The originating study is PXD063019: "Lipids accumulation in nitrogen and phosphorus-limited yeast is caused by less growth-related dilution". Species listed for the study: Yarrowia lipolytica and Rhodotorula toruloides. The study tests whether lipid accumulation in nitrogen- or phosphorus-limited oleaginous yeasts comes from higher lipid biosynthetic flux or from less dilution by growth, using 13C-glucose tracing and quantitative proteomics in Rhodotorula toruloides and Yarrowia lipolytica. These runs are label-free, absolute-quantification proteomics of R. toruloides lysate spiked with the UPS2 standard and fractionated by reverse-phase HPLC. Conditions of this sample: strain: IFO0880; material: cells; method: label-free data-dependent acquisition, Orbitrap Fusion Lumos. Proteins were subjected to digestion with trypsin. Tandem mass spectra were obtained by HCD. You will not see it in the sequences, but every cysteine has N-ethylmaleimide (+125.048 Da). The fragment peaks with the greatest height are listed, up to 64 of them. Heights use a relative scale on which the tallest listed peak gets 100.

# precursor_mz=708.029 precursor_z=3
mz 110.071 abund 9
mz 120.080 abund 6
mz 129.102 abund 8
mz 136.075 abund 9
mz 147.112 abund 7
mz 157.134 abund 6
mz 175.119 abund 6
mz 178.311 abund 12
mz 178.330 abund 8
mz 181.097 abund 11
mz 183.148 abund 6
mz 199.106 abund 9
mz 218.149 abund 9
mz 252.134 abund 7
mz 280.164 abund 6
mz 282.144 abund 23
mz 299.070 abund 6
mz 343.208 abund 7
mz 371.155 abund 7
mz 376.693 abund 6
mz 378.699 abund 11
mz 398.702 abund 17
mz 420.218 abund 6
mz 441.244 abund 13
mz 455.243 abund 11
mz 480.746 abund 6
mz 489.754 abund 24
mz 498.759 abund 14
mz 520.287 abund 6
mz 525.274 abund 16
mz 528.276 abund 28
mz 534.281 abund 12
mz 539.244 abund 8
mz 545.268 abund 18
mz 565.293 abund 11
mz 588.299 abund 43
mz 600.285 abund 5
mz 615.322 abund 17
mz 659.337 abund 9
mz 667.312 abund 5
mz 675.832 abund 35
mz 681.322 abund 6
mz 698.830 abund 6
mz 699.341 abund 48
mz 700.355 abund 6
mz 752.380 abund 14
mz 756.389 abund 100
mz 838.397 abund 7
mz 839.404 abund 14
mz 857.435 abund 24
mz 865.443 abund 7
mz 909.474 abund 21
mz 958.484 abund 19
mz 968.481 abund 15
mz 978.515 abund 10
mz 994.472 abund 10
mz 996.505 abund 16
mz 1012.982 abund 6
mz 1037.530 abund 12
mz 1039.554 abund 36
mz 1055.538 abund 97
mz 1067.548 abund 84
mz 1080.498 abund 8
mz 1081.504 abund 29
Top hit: SSVRDPGPLSAPTTPAPSADAK 0.99
Mods: none
Matched intensity: 68%
Bonds covered: 13 of 21
Protein: Uncharacterized protein (FGENESH: predicted gene_13.222, A0A0K3CTI7)
Protein positions: 132-153
Residues whose order the peaks leave open: S1-D5, P6-G7, P17-D20
Explained peaks: 129.102 y_1-H2O; 147.112 y_1; 181.097 int. PT-H2O; 199.106 int. PT; 218.149 y_2; 252.134 int. PGP; 343.208 int. SVR; 371.155 int. PSAD; 378.699 y_8^2; 398.702 b_8^2; 420.218 y_9-H2O^2; 455.243 b_9^2; 489.754 b_10-H2O^2; 498.759 b_10^2; 525.274 b_11-H2O^2; 528.276 y_11^2; 534.281 b_11^2; 539.244 int. PAPSAD; 545.268 b_5; 588.299 y_6; 659.337 y_7; 699.341 b_7; 756.389 y_8; 857.435 y_9; 909.474 b_9; 958.484 y_10; 996.505 b_10; 1037.530 y_11-H2O; 1039.554 a_11; 1055.538 y_11; 1067.548 b_11